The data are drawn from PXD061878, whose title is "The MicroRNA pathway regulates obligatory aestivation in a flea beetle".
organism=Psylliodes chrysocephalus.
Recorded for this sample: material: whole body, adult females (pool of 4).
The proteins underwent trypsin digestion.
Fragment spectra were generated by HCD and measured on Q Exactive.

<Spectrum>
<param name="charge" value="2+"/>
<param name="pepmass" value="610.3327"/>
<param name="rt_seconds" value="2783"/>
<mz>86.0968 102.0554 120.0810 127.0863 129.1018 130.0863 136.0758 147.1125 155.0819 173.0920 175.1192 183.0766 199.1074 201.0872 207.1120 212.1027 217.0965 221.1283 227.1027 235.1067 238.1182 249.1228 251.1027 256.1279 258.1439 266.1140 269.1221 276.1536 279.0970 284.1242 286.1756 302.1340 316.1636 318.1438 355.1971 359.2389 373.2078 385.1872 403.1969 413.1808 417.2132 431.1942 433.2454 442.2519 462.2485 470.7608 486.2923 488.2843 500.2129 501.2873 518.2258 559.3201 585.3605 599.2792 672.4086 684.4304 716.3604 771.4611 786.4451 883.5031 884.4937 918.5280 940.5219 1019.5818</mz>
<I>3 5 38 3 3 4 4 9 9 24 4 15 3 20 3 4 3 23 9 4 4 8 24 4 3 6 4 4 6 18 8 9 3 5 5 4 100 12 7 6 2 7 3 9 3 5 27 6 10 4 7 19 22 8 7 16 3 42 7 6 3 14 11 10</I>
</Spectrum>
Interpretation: EATFSVVLPEK
How sure: near certain, 99%
Mods: none
Elemental formula: C56H90N12O18
Calculated monoisotopic mass: 1218.6496 Da
Error: +1.0 ppm
Explained intensity: 70%
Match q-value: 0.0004
Protein's organism: Psylliodes chrysocephalus
Order not shown by the fragments: E1-A2
Identified fragments: y(3) 373.2078; y(7) 771.4611; Imm-F 120.0810; y(4) 486.2923; a(2) 173.0920; internal TF-CO 221.1283; y(5) 585.3605; b(2) 201.0872; b(3)-H2O 284.1242; y(6) 684.4304; b(2)-H2O 183.0766; y(8) 918.5280; y(9) 1019.5818; internal PE 227.1027; y(1) 147.1125; b(3) 302.1340; internal TF 249.1228; internal SVV 286.1756; b(4)-H2O 431.1942; b(5)-H2O 518.2258; a(1) 102.0554; y(3)-H2O 355.1971; y(9)-H2O++ 501.2873; internal FS 235.1067; y(2) 276.1536; y(1)-NH3 130.0863; y(2)-H2O 258.1439; y(1)-H2O 129.1018; internal PE-CO 199.1074; internal FS-H2O 217.0965; internal FSVV 433.2454; Imm-L/I 86.0968; b(7)-H2O 716.3604; internal FS-CO 207.1120